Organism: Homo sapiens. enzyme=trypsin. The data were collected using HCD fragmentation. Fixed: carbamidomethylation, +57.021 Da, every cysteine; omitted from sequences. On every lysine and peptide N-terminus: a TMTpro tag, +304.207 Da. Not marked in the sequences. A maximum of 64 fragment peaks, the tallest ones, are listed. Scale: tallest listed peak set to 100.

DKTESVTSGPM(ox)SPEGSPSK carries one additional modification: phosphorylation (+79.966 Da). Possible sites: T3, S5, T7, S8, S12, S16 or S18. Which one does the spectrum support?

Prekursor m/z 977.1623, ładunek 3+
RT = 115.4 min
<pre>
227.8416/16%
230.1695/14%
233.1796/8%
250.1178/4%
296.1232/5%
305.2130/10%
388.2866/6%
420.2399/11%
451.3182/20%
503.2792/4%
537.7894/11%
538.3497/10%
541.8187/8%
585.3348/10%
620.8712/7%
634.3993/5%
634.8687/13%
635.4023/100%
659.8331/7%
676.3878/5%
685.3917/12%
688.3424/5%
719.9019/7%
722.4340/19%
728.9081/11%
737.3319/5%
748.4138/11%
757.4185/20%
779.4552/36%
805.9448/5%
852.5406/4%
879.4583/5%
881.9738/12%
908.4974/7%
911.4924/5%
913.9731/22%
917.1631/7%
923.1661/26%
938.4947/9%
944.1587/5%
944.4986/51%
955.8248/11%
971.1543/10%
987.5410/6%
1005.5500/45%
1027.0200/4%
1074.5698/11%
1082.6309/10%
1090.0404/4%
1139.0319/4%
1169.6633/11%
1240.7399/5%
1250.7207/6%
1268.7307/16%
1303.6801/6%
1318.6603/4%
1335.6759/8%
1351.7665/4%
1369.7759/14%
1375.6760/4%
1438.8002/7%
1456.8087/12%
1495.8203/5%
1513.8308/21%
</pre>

Placement on S12 fits b9²⁺ at 757.4185, b8 at 1456.8087 and b9 at 1513.8308; placement on S8 does not. With the modification on S12 there is a fit to y4 at 722.4340, y5 at 779.4552 and y7 at 1005.5500; with it on S16 there is not. b9²⁺ at 757.4185, b7 at 1369.7759 and b9 at 1513.8308 will fit S12 but will not fit T7. S12 is the modified position, so the peptide reads DKTESVTSGPM(ox)S(ph)PEGSPSK.

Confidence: 99%
Peak annotations:
tag ion 305.2130
b1 420.2399
y1 451.3182
y7²⁺ 503.2792
y8-H3PO4²⁺ 537.7894
y2 538.3497
b4²⁺ 541.8187
b5²⁺ 585.3348
b6²⁺ 634.8687
y3 635.4023
y10-H3PO4²⁺ 659.8331
b7-H2O²⁺ 676.3878
b7²⁺ 685.3917
y11-H3PO4²⁺ 688.3424
b8-H2O²⁺ 719.9019
y4 722.4340
b8²⁺ 728.9081
y11²⁺ 737.3319
b9-H2O²⁺ 748.4138
b9²⁺ 757.4185
y5 779.4552
b10²⁺ 805.9448
b2 852.5406
b11²⁺ 879.4583
y6 908.4974
b12-H3PO4²⁺ 913.9731
parent-H3PO4³⁺ 944.4986
parent-CH4SO³⁺ 955.8248
parent-H2O³⁺ 971.1543
y7-H2O 987.5410
y7 1005.5500
b14-H3PO4²⁺ 1027.0200
y8-H3PO4 1074.5698
b4 1082.6309
b16-H2O²⁺ 1139.0319
b5 1169.6633
a6 1240.7399
b6-H2O 1250.7207
b6 1268.7307
y10-H3PO4 1318.6603
b7-H2O 1351.7665
b7 1369.7759
y11-H3PO4 1375.6760
b8-H2O 1438.8002
b8 1456.8087
b9-H2O 1495.8203
b9 1513.8308